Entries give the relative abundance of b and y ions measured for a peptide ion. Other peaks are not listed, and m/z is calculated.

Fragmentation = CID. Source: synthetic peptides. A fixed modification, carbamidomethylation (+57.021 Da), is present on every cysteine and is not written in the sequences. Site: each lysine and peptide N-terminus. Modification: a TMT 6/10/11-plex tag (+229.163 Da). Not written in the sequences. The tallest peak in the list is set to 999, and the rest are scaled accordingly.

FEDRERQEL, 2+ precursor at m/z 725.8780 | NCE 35
377.239 50 b1
389.203 10 y3
415.728 30 y6++
453.730 20 b5++
473.241 30 y7++
506.281 180 b2
531.780 130 b6++
537.762 10 y8++
545.304 240 y4
595.809 110 b7++
621.308 689 b3
660.331 999 b8++
674.347 60 y5
777.409 50 b4
830.448 470 y6
906.452 160 b5
945.475 80 y7
1062.553 20 b6

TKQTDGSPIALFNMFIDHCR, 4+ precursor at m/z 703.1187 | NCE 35
236.608 20 y3++
331.218 10 b1
335.150 40 y2
344.742 20 b2++
350.663 20 y5++
364.829 10 y8+++
408.771 20 b3++
424.198 70 y6++
459.295 30 b4++
472.209 290 y3
475.225 30 y11+++
489.718 40 y7++
512.920 20 y12+++
516.808 220 b5++
545.319 40 b6++
546.739 50 y8++
574.281 50 y14+++
587.235 220 y4
588.835 240 b7++
620.273 110 y9++
631.631 30 y16+++
637.361 50 b8++
665.313 60 y17+++
676.816 80 y10++
688.476 90 b2
693.903 150 b9++
708.000 20 y18+++
712.334 20 y11++
729.422 999 b10++
768.876 30 y12++
785.964 849 b11++
816.534 50 b3
817.403 50 y13++
825.775 60 b18+++
827.086 60 y19+++
847.388 290 y6
859.498 180 b12++
860.919 70 y14++
879.119 70 b19+++
889.429 70 y15++
916.520 310 b13++
917.582 120 b4
946.943 10 y16++
978.428 120 y7
982.040 110 b14++
997.467 10 y17++
1032.609 30 b5
1055.574 40 b15++
1061.496 10 y18++
1092.471 120 y8
1169.630 70 b17++
1176.662 20 b7
1239.540 40 y9
1240.125 30 y19++

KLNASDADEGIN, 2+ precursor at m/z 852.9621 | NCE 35
544.329 320 b6++
579.848 40 b7++
587.428 40 b1
637.361 999 b8++
700.512 30 b2
701.883 500 b9++
730.393 799 b10++
786.935 729 b11++
814.555 30 b3
885.592 30 b4
972.624 20 b5
1087.651 80 b6
1158.688 30 b7
1273.715 40 b8
1459.779 20 b10

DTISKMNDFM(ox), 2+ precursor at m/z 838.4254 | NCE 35
345.197 50 b1
446.245 20 b2
502.313 30 b5++
559.329 30 b3
567.833 30 b6++
624.855 50 b7++
646.361 30 b4
673.232 40 y5
682.368 999 b8++
755.902 230 b9++
1003.619 10 b5
1117.522 30 y7
1134.659 20 b6
1331.654 30 y9

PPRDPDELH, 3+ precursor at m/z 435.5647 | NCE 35
156.077 190 y1
269.161 130 y2
290.692 30 b3++
305.645 10 y5++
348.206 480 b4++
396.732 20 b5++
398.203 30 y3
454.245 380 b6++
518.767 999 b7++
575.309 959 b8++
610.283 120 y5
1036.526 10 b7

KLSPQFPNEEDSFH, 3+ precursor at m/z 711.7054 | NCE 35
294.218 40 b1++
303.145 50 y2
350.760 60 b2++
390.177 100 y3
394.276 230 b3++
442.802 20 b4++
487.696 70 y8++
505.204 70 y4
506.831 529 b5++
561.230 40 y9++
580.366 879 b6++
587.428 90 b1
625.260 40 y10++
628.892 50 b7++
634.247 80 y5
673.786 100 y11++
685.913 180 b8++
700.512 90 b2
717.302 10 y12++
750.435 310 b9++
763.289 30 y6
773.844 10 y13++
787.544 160 b3
814.956 330 b10++
872.470 999 b11++
877.332 40 y7
915.986 519 b12++
974.385 360 y8
989.520 699 b13++
1012.656 110 b5
1121.453 60 y9
1159.724 240 b6
1346.565 60 y11

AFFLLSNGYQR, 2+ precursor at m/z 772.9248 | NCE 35
301.207 380 b1
303.178 30 y2
419.214 10 y7++
448.276 450 b2
466.241 30 y3
475.756 30 y8++
523.262 260 y4
549.291 10 y9++
595.344 679 b3
622.825 30 y10++
637.305 310 y5
708.428 999 b4
724.337 589 y6
821.512 789 b5
837.421 569 y7
908.544 300 b6
950.505 519 y8
1022.587 180 b7
1079.609 260 b8
1097.574 659 y9
1242.672 180 b9
1244.642 729 y10
1370.731 200 b10